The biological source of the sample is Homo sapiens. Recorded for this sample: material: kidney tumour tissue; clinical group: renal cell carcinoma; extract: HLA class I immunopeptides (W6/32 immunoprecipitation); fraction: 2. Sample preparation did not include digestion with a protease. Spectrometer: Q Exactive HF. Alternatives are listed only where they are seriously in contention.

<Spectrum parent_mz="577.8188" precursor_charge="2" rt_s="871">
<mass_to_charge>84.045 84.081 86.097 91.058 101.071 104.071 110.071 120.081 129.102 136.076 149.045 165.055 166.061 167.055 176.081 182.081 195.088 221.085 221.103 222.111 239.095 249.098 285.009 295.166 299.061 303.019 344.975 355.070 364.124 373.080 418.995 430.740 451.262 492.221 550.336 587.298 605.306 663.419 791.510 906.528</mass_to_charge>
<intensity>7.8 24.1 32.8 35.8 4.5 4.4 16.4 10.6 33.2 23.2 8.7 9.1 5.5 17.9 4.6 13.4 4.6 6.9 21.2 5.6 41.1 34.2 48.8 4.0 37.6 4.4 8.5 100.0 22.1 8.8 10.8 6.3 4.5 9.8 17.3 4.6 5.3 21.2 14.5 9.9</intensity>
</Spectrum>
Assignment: (-17.03)-QHDKLVRLY
Chance of being right: 99%
PTMs: cyclisation to pyroglutamate on the N-terminus
Mass error: -1.2 ppm
Explained intensity: 42%
From protein: Tyrosine-protein kinase Lyn (LYN, P07948)
Position in protein: 298-306
Identified fragments: 182.081 [y1+]; 295.166 [y2+]; 451.262 [y3+]; 550.336 [y4+]; 663.419 [y5+]; 791.510 [y6+]; 906.528 [y7+]; 249.098 [b2+]; 364.124 [b3+]; 492.221 [b4+]; 605.306 [b5+]; 430.740 [b7++]; 587.298 [b5-H2O+]; 84.045 [a1+]; 221.103 [a2+]; 84.081 [Imm-K-NH3]; 86.097 [Imm-L/I]; 101.071 [Imm-Q]; 110.071 [Imm-H]; 136.076 [Imm-Y]